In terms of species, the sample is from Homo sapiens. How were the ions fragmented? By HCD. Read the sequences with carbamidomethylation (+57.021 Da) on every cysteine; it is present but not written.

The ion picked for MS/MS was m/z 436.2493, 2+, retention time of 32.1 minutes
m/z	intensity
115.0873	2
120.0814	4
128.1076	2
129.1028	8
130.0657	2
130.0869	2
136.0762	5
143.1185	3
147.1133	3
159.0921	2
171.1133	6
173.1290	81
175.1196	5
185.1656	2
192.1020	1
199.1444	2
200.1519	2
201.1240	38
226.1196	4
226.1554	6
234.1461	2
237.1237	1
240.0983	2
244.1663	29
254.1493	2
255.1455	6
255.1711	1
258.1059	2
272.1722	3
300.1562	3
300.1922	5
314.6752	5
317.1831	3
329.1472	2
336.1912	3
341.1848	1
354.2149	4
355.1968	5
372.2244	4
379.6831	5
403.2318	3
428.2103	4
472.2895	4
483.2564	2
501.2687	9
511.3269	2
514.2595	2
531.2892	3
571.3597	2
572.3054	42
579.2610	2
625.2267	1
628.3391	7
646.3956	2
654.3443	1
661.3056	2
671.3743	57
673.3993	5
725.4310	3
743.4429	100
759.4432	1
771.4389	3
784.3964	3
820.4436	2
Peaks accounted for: 147.1133 y1, 244.1663 y2, 372.2244 y3, 501.2687 y4, 572.3054 y5, 671.3743 y6, 336.1912 y6^2, 201.1240 b2, 300.1922 b3, 129.1028 y1-H2O, 130.0869 y1-NH3, 226.1554 y2-H2O, 354.2149 y3-H2O, 355.1968 y3-NH3, 483.2564 y4-H2O, 654.3443 y6-NH3, 173.1290 a2, 143.1185 VA-CO internal, 171.1133 VA internal, 226.1196 QP internal, 300.1562 VAE internal, 329.1472 AEQ internal
Ranked matches:
#1 SLVAEQPK: firm
Modified residues: none | Elemental formula: C38H66N10O13 | Theoretical neutral mass: 870.4811 Da | Explained intensity: 60% | Backbone bonds with an ion: 6 of 7 | Source protein: Sorting nexin-9 (SNX9, Q9Y5X1) | Protein positions: 476-483 | Taxon: Homo sapiens | Measured neutral mass: 870.484 Da